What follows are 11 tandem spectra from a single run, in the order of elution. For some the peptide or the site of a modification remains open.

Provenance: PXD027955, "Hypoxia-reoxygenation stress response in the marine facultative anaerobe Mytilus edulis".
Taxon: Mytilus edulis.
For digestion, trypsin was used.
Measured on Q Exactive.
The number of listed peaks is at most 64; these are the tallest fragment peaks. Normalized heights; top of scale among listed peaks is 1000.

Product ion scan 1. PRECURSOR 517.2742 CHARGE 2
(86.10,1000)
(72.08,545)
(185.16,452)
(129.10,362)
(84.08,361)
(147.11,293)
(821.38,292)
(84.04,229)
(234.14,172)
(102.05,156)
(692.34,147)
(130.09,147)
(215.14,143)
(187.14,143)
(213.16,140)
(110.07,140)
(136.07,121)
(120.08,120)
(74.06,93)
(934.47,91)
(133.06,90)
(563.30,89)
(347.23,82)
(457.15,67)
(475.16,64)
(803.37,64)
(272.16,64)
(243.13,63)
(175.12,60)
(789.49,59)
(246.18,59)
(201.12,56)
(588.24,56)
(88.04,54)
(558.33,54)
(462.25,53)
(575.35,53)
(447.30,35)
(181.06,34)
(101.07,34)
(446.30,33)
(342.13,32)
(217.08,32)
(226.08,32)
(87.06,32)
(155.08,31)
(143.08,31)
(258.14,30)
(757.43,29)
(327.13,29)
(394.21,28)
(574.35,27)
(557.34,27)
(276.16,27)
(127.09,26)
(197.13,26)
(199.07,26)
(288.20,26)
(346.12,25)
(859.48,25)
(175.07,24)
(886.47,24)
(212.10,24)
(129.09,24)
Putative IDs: {"VLEETDISK": 0.99}
Identified fragments: {"72.08": "Imm-V", "74.06": "Imm-T", "84.04": "Imm-E-18", "84.08": "Imm-K-17", "86.10": "Imm-L/I", "88.04": "Imm-D", "102.05": "Imm-E", "129.10": "y1-18", "130.09": "y1-17", "147.11": "y1", "185.16": "a2", "199.07": "internal TD-18", "201.12": "internal IS", "213.16": "b2", "215.14": "internal LE-28", "217.08": "internal TD", "234.14": "y2", "243.13": "internal LE", "346.12": "internal ETD", "347.23": "y3", "462.25": "y4", "475.16": "internal EETD", "563.30": "y5", "692.34": "y6", "803.37": "y7-18", "821.38": "y7", "934.47": "y8"}

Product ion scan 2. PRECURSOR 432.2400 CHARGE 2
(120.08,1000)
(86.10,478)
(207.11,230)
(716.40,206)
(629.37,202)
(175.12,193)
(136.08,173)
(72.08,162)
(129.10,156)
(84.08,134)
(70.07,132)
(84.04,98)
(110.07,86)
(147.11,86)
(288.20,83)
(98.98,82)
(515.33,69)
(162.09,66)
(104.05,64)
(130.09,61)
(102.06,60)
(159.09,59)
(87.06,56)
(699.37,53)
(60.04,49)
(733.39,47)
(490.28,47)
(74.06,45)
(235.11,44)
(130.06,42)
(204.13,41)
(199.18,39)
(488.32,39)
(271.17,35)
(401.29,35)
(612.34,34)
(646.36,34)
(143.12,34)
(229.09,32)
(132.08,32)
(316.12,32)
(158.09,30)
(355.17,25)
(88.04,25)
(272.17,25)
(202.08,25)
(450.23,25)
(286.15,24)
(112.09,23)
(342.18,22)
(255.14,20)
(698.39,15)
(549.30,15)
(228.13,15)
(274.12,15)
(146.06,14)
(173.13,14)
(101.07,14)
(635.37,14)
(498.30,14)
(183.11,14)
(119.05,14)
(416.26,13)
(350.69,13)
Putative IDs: {"FSNNILR": 0.95}
Identified fragments: {"60.04": "Imm-S", "86.10": "Imm-L/I", "87.06": "Imm-N", "112.09": "Imm-R-17", "120.08": "Imm-F", "158.09": "y1-17", "175.12": "y1", "202.08": "internal SN", "207.11": "a2", "228.13": "internal NI", "229.09": "internal NN", "235.11": "b2", "271.17": "y2-17", "288.20": "y2", "316.12": "internal SNN", "342.18": "internal NNI", "401.29": "y3", "498.30": "y4-17", "515.33": "y4", "612.34": "y5-17", "629.37": "y5", "698.39": "y6-18", "699.37": "y6-17", "716.40": "y6"}

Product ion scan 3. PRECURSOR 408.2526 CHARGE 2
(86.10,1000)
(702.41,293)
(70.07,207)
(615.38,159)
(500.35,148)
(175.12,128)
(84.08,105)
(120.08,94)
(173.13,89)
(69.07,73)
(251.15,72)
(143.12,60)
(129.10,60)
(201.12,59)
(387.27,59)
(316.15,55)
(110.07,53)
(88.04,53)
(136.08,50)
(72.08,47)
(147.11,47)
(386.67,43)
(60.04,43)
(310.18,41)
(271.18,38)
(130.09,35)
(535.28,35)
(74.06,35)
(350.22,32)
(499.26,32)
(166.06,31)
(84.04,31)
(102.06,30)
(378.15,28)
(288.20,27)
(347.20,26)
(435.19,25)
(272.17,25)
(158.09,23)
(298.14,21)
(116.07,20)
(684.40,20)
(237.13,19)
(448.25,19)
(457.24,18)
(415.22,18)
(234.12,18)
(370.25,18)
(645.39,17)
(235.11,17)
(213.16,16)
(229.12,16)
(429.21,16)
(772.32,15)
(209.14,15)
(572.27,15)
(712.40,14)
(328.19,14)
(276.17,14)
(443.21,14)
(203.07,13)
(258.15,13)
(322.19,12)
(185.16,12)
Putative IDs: {"ISDIVLR": 0.95}
Identified fragments: {"60.04": "Imm-S", "72.08": "Imm-V", "86.10": "Imm-L/I", "88.04": "Imm-D", "158.09": "y1-17", "173.13": "a2", "175.12": "y1", "185.16": "internal IV-28", "201.12": "b2", "203.07": "internal SD", "213.16": "internal IV", "229.12": "internal DI", "271.18": "y2-17", "288.20": "y2", "298.14": "b3-18", "316.15": "b3", "328.19": "internal DIV", "370.25": "y3-17", "387.27": "y3", "415.22": "internal SDIV", "500.35": "y4", "615.38": "y5", "684.40": "y6-18", "702.41": "y6"}

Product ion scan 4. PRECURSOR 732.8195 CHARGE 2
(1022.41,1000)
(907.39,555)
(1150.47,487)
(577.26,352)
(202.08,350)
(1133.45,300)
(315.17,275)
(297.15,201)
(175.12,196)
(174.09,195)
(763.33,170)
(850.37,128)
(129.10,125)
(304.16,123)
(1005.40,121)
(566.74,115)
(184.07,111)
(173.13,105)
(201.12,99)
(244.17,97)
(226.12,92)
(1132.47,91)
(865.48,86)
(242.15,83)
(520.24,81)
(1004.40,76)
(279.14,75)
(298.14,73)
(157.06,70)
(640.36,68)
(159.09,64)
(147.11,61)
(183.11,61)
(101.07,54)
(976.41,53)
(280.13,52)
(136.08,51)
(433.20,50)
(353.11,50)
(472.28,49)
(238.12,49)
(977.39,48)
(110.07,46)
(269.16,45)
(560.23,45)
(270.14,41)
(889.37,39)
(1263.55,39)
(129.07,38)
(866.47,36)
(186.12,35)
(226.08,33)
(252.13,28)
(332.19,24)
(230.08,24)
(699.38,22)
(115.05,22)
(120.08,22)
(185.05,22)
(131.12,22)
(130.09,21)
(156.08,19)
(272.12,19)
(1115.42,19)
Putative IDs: no confident match

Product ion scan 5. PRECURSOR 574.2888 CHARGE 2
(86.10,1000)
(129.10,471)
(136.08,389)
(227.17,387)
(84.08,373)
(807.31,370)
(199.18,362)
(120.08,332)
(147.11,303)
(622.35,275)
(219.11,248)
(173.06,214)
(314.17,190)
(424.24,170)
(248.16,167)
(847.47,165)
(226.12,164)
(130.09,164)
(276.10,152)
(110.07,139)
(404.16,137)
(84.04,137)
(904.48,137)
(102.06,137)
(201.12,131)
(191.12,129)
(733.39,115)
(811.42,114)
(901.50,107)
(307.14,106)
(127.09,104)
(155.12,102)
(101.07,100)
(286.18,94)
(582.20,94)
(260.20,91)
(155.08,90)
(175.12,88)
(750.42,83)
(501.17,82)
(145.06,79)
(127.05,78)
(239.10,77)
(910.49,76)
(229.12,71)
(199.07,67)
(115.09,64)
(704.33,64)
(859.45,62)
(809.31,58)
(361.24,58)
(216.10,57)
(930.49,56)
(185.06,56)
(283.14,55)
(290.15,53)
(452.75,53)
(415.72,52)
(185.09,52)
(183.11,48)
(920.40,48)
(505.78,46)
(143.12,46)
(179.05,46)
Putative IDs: unknown

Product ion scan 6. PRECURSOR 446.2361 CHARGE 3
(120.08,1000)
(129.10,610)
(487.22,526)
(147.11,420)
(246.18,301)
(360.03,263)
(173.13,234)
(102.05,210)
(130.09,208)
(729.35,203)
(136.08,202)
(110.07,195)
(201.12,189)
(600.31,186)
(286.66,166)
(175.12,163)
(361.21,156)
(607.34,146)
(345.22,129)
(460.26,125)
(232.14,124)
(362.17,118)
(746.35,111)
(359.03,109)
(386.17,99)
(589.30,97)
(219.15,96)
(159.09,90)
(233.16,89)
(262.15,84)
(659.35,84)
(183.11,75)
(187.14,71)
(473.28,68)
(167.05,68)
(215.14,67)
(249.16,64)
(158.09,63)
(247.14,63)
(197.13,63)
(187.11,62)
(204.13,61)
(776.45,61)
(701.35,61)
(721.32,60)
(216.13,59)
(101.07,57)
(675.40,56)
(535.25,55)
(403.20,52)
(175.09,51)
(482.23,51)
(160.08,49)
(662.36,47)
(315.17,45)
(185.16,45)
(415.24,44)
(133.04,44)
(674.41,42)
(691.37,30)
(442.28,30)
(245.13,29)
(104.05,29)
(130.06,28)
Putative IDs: unknown

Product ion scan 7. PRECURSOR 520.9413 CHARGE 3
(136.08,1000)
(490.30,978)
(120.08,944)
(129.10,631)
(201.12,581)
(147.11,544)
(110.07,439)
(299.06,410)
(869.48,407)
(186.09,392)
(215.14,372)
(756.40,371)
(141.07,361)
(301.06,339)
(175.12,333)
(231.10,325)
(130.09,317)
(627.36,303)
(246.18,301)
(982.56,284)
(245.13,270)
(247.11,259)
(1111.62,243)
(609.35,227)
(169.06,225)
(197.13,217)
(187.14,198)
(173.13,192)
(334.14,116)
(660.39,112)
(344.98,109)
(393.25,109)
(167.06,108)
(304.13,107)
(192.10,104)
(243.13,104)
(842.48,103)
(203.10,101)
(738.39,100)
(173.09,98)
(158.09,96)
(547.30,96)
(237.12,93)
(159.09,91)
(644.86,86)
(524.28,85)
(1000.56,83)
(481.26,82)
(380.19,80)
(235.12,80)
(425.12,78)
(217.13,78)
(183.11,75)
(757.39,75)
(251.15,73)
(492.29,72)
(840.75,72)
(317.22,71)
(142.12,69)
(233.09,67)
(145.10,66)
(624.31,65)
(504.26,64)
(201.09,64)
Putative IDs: none found

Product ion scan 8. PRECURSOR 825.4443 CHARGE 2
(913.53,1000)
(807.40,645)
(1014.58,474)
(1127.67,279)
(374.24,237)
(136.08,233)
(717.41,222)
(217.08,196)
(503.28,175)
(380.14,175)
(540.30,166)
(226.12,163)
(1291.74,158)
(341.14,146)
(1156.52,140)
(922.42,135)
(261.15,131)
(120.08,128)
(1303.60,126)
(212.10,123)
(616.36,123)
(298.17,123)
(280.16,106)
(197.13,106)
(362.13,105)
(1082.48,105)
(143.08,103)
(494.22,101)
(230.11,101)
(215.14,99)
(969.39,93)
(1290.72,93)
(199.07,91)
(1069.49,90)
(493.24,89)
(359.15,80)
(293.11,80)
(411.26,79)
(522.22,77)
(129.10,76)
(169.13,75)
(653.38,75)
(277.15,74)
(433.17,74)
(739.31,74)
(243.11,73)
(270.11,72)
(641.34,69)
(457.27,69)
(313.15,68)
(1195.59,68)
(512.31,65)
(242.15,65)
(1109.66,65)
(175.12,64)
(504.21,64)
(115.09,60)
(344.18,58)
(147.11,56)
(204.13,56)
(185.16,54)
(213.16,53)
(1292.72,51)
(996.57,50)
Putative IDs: not identified

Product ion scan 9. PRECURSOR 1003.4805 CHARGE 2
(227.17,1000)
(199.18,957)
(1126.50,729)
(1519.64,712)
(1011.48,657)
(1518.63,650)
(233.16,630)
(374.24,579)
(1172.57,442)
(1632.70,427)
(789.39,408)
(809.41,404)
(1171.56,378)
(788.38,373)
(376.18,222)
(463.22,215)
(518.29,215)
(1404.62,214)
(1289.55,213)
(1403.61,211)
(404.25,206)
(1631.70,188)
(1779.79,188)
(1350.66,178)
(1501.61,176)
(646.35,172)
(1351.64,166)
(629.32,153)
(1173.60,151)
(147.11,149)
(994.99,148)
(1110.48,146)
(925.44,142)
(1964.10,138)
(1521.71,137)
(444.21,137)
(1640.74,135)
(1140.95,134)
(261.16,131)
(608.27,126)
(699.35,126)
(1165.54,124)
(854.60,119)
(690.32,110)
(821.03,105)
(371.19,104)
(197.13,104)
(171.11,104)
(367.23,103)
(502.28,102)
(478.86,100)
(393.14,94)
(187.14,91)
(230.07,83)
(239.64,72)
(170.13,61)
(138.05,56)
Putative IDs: unassigned
Seems to contain ions of: LIFIDNYDSDYQNSGLK [z=2] - y1 147.11, b2 227.17, b3 374.24, y4 404.25, y5 518.29, y6 646.35, y9 1011.48, y10 1126.50, y12 1403.61, y13 1518.63

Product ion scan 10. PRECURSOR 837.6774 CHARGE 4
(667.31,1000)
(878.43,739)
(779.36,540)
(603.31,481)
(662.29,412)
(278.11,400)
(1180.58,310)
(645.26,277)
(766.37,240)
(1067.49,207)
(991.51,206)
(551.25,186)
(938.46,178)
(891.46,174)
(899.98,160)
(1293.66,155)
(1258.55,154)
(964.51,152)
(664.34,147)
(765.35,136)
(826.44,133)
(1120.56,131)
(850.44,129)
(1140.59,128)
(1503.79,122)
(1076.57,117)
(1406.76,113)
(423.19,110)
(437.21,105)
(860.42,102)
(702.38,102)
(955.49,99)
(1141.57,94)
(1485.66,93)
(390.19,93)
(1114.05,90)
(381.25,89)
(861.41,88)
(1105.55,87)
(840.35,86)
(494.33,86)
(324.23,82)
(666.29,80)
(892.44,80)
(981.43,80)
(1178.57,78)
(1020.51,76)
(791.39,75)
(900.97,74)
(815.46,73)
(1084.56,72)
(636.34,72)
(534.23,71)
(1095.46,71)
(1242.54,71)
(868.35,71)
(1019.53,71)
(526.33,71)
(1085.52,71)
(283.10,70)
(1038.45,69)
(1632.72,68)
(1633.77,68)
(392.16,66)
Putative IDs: not identified

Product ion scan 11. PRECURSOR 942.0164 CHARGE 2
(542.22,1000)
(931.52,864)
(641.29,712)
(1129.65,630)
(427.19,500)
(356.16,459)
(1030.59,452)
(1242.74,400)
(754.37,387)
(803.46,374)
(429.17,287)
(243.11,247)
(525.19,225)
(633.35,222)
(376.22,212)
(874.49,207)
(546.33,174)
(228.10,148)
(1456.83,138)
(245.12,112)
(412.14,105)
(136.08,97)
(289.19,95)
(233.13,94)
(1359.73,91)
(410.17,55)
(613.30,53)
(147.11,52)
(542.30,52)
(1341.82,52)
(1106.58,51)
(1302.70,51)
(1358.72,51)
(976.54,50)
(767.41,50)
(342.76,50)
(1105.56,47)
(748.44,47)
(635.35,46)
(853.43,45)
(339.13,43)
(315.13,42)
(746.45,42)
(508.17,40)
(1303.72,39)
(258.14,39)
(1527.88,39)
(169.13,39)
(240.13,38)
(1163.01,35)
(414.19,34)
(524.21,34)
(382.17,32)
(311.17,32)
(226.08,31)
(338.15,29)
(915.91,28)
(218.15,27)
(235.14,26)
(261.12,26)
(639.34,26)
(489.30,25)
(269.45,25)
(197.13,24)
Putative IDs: no reliable match